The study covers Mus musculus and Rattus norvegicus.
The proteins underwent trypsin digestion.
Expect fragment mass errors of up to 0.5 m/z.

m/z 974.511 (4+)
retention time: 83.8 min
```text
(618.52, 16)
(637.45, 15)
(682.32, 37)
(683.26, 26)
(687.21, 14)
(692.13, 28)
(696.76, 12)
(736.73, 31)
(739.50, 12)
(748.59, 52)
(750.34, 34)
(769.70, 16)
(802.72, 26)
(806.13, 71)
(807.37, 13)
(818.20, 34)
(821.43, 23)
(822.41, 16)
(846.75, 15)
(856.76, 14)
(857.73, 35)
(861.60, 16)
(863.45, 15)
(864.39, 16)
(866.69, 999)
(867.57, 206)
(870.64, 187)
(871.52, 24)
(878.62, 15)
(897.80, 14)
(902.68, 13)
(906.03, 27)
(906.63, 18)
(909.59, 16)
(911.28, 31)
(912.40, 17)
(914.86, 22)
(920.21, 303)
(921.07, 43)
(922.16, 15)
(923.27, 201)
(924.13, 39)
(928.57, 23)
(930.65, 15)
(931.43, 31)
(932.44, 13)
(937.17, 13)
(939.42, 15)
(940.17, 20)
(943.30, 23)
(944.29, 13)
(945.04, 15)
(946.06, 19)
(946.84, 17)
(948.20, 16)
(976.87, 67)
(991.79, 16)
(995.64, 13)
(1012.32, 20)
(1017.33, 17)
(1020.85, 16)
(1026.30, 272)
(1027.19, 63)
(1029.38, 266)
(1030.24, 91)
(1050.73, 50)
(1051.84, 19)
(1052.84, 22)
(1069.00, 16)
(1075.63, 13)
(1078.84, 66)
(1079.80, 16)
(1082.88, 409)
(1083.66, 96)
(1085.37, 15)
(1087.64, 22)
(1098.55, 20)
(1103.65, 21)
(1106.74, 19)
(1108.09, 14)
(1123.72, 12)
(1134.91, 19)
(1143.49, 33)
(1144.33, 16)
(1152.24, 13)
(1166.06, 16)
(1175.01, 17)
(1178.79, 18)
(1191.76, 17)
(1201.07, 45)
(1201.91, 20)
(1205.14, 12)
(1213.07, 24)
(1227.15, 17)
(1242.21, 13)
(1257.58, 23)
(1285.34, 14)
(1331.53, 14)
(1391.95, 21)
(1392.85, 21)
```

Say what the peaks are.
y9+	1050.73
y15++	866.69
y16++	923.27
y18++	1029.38
y19++	1078.84
b6+	750.34
b7+	821.43
b15++	870.64
b16++	920.21
b18++	1026.30
b19++	1082.88
b7+ M+1	822.41
y9+ M+1	1051.84

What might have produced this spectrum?
#1 DRHDLIAGIDEFLDEVIVLPPGEWDPTIRIEPPK: confident